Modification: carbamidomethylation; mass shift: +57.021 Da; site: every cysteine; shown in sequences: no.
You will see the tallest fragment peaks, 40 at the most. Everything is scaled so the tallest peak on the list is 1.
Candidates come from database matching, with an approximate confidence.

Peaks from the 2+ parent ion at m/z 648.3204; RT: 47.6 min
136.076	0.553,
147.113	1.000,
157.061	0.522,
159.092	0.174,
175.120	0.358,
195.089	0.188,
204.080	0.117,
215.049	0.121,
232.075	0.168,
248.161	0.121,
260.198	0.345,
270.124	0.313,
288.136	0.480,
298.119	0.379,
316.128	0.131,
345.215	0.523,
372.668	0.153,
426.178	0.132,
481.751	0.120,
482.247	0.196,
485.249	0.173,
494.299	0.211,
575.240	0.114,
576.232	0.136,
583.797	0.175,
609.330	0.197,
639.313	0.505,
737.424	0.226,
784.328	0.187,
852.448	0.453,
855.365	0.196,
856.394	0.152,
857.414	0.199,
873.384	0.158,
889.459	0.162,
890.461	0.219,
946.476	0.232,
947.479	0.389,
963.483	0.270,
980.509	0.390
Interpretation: EWQDKDAYLK (confident)
Mods: none
Calculated mass: 1294.6194 Da
Share of listed intensity explained: 60%
Cleavages seen: 9 of 9
Fragment annotation: 136.076 Y immonium, 147.113 y1, 159.092 W immonium, 260.198 y2, 288.136 a2, 298.119 b2-H2O, 316.128 b2, 426.178 b3-H2O, 481.751 y8-H2O(2+), 482.247 y8-NH3(2+), 494.299 y4, 583.797 y9(2+), 609.330 y5, 639.313 prec-H2O(2+), 737.424 y6, 784.328 b6-H2O, 852.448 y7, 855.365 b7-H2O, 873.384 b7, 963.483 y8-NH3, 980.509 y8

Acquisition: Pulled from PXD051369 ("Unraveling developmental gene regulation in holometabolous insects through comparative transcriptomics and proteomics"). The sample derives from Bombyx mori. The proteins had been digested by trypsin. How were the spectra acquired? On Orbitrap Exploris 480, using HCD.